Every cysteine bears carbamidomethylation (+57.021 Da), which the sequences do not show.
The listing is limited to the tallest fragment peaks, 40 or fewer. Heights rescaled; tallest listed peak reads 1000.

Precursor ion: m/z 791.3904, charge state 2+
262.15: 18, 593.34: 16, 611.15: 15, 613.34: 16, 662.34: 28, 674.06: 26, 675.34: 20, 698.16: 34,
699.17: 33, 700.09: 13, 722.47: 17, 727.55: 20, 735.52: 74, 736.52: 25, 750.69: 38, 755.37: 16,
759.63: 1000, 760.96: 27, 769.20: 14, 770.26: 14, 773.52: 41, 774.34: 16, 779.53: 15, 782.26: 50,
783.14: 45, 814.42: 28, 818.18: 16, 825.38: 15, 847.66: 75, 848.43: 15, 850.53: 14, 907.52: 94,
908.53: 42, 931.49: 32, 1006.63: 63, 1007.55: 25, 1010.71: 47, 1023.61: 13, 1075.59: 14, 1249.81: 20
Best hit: KGM(+15.99)GWVGDQFTIAR, probability 99%
PTMs: oxidation on M3 | Formula: C70H108N20O20S | Calculated mass: 1580.7769 Da | Cleavages seen: 3 of 13 | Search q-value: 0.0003 | Protein: Pherophorin domain-containing protein (CHLRE_11g468800v5, A0A2K3D874) | Protein positions: 37-50 | Organism: Chlamydomonas reinhardtii | Precursor neutral mass: 1580.766 Da
Fragment annotation:
ion	m/z
y6	735.52
y6 isotope	736.52
b8	847.66
y8	907.52
y8 isotope	908.53
y9	1006.63
y9 isotope	1007.55

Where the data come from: Taxon: Chlamydomonas reinhardtii. Conditions of this sample: run type: fraction series; strain: UTEX 2337 (cell wall-less); material: whole cells; extract: nuclear extract (CelLytic PN kit); method: size exclusion fractionation (BioSep-SEC-s4000), Orbitrap Fusion; fraction: 34. Enzyme: trypsin. Fragments were measured at unit resolution, so match them within 0.5 m/z.